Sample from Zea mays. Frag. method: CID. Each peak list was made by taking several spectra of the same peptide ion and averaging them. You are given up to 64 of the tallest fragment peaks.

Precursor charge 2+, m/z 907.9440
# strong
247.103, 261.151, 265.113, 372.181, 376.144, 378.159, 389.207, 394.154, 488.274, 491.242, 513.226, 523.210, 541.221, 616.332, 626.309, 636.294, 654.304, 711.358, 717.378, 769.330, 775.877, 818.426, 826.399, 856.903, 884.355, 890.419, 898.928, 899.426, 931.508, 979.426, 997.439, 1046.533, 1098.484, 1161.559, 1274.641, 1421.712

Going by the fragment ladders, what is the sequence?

From precursor m/z 907.9440 and charge 2+, the neutral mass comes to 1813.873 Da.

For the y series, read from the C-terminus and start from water plus a proton (19.018):
y2 261.151: +242.133 = a gap that may be E + L/I, or K + N (this step gives no order)
y3 389.207: +128.056 = Q
y4 488.274: +99.067 = V
y5 616.332: +128.058 = Q
y6 717.378: +101.046 = T
y7 818.426: +101.048 = T
y8 931.508: +113.082 = L/I
y9 1046.533: +115.025 = D
y10 1161.559: +115.026 = D
y11 1274.641: +113.082 = L/I
y12 1421.712: +147.071 = F
Subtract the last y ion from the whole peptide (MH+): 393.17 = unidentified residues

b series, read from the N-terminus, beginning at a proton (1.007):
b2 265.113: +264.106 = a gap that may be T + Y (this step gives no order)
b3 394.154: +129.041 = E
b4 541.221: +147.067 = F
b5 654.304: +113.083 = L/I
b6 769.330: +115.026 = D
b7 884.355: +115.025 = D
b8 997.439: +113.084 = L/I
b9 1098.484: +101.045 = T

Result: [264.106]EFLDDLTTQVQ[242.133], incomplete where a mass is shown. L is written for L/I.

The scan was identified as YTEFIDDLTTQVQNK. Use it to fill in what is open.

YT accounts for the 264.106 gap (calc. 264.111).
NK accounts for the 242.133 gap (calc. 242.138).
The peptide's calculated mass is 1813.873 Da.

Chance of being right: 0.99
Peak annotations:
247.103: b2-H2O
261.151: y2
265.113: b2
372.181: y3-NH3
376.144: b3-H2O
378.159: internal-TEF
389.207: y3
394.154: b3
488.274: y4
491.242: internal-TEFI
513.226: a4
523.210: b4-H2O
541.221: b4
616.332: y5
626.309: a5
636.294: b5-H2O
654.304: b5
711.358: y12^2
717.378: y6
769.330: b6
775.877: y13^2
818.426: y7
826.399: y14^2
884.355: b7
898.928: precursor-H2O^2
899.426: precursor-NH3^2
931.508: y8
979.426: b8-H2O
997.439: b8
1046.533: y9
1098.484: b9
1161.559: y10
1274.641: y11
1421.712: y12